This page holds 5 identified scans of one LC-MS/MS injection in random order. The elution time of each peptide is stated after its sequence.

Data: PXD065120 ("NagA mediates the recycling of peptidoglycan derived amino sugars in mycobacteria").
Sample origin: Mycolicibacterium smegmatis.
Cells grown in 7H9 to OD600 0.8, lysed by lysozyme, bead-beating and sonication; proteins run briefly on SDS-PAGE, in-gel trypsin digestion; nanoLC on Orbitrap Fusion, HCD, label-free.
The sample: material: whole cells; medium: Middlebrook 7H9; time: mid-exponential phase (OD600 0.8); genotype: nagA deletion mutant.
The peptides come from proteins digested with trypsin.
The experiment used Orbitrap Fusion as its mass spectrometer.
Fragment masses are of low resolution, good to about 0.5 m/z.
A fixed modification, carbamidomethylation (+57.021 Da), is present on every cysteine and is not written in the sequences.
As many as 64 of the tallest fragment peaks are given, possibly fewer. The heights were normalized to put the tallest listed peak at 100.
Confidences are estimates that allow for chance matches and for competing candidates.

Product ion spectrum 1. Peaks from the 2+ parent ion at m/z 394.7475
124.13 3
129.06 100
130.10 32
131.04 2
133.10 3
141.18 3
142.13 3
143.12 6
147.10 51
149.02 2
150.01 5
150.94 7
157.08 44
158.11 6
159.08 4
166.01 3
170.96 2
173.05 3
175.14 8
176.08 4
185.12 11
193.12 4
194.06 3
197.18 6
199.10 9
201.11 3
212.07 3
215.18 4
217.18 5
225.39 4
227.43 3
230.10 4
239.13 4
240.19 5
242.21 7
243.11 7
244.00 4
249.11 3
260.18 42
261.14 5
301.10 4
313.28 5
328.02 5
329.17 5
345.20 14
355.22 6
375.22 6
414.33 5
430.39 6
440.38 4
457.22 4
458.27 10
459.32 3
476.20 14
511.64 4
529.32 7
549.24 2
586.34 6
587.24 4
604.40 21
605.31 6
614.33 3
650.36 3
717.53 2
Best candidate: ALKTDIK (99%)
Fragment assignments:
* 129.06 = y1-H2O
* 147.10 = y1
* 157.08 = a2
* 185.12 = b2
* 199.10 = b4-NH3²⁺ or b4-H2O²⁺
* 242.21 = y2-H2O
* 243.11 = y2-NH3
* 260.18 = y2
* 313.28 = b3
* 375.22 = y3
* 414.33 = b4
* 458.27 = y4-H2O
* 476.20 = y4
* 529.32 = b5
* 586.34 = y5-H2O
* 604.40 = y5
* 605.31 = y5+i
* 717.53 = y6
RT (min): 20.7

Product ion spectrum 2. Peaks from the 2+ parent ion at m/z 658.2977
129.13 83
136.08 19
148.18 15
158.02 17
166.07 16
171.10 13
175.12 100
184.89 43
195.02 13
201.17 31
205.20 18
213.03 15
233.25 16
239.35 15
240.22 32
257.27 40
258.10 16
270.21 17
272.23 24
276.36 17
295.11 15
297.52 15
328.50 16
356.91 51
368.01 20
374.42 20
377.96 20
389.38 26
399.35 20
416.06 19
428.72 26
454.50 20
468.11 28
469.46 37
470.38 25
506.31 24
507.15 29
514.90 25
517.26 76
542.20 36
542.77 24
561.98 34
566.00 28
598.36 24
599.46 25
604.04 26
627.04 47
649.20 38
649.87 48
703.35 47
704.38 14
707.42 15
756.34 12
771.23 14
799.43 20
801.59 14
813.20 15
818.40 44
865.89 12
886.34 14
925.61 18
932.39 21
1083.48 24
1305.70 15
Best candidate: TMAGHDSVPMNR (99%)
Fragment assignments:
* 158.02 = y1-NH3
* 175.12 = y1
* 205.20 = a2
* 233.25 = b2
* 272.23 = y2-NH3
* 517.26 = y4
* 542.20 = y10²⁺
* 598.36 = y5-H2O
* 649.20 = prec-H2O²⁺
* 703.35 = y6
* 704.38 = y6+i
* 799.43 = b8
* 818.40 = y7
* 1083.48 = y10
RT (min): 23.0

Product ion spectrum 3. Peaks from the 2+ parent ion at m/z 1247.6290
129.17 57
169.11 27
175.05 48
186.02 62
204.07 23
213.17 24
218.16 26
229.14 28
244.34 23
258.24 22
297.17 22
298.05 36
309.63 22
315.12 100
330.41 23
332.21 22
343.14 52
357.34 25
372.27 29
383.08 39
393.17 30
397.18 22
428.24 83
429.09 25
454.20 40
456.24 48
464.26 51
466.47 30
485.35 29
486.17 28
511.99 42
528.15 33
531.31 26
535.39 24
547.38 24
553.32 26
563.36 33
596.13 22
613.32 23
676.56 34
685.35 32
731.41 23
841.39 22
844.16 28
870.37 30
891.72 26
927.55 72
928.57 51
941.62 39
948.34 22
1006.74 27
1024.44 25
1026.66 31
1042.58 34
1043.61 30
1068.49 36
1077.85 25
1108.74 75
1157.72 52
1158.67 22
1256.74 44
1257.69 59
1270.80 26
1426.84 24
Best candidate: ANEIGQPMNIAVVDDGGHLVAFAR (99%)
Fragment assignments:
* 169.11 = b2-NH3
* 175.05 = y1
* 186.02 = b2
* 229.14 = y2-NH3
* 297.17 = b3-H2O
* 298.05 = b3-NH3
* 315.12 = b3
* 393.17 = y3
* 428.24 = b4
* 429.09 = b4+i
* 464.26 = y4
* 485.35 = b5
* 563.36 = y5
* 613.32 = b6
* 676.56 = y6
* 841.39 = b8
* 927.55 = y9
* 928.57 = y9+i
* 941.62 = y18²⁺
* 1042.58 = y10
* 1068.49 = b10
* 1157.72 = y11
* 1158.67 = y11+i
* 1256.74 = y12
* 1426.84 = y14
RT (min): 85.9

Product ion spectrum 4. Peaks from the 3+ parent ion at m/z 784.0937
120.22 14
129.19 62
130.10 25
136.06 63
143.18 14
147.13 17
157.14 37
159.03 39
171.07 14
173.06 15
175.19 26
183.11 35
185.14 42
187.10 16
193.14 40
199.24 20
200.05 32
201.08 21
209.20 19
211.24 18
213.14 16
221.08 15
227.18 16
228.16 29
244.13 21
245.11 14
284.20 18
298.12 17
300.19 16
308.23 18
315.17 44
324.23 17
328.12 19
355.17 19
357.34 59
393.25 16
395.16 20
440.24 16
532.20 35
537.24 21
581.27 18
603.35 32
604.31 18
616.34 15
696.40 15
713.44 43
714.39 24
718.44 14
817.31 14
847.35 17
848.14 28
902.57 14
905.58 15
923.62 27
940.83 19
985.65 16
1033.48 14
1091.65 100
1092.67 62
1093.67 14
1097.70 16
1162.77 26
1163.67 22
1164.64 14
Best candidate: GVAQDWPILAHAPAPLPPTVGSR (99%)
Fragment assignments:
* 129.19 = a2
* 157.14 = b2
* 159.03 = immonium W
* 175.19 = y1
* 200.05 = a3
* 228.16 = b3
* 357.34 = y7²⁺
* 616.34 = y6
* 696.40 = y7-NH3
* 713.44 = y7
* 905.58 = y9-H2O
* 923.62 = y9
* 940.83 = y18²⁺
* 1091.65 = y11
* 1092.67 = y11+i
* 1097.70 = y21²⁺
* 1162.77 = y12
* 1163.67 = y12+i
RT (min): 87.6

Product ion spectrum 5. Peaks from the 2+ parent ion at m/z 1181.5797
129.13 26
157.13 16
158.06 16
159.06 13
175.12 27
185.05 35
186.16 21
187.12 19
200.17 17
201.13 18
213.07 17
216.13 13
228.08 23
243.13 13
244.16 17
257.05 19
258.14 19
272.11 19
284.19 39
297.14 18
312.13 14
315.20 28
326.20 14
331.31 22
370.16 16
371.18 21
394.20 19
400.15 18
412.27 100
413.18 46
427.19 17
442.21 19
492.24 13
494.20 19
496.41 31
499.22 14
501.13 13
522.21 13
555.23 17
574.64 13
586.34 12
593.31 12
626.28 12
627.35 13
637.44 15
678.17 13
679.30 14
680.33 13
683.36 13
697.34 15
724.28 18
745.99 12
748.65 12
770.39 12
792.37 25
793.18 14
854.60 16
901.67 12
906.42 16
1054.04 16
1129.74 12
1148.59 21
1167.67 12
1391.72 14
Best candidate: ALVSQSDISAEINEITESYHR (99%)
Fragment assignments:
* 157.13 = a2 or y1-H2O
* 175.12 = y1
* 185.05 = b2
* 284.19 = b3
* 312.13 = y2
* 371.18 = b4
* 499.22 = b5
* 586.34 = b6
* 683.36 = b7-H2O
* 792.37 = y6
* 793.18 = y6+i
* 1148.59 = y9
RT (min): 95.5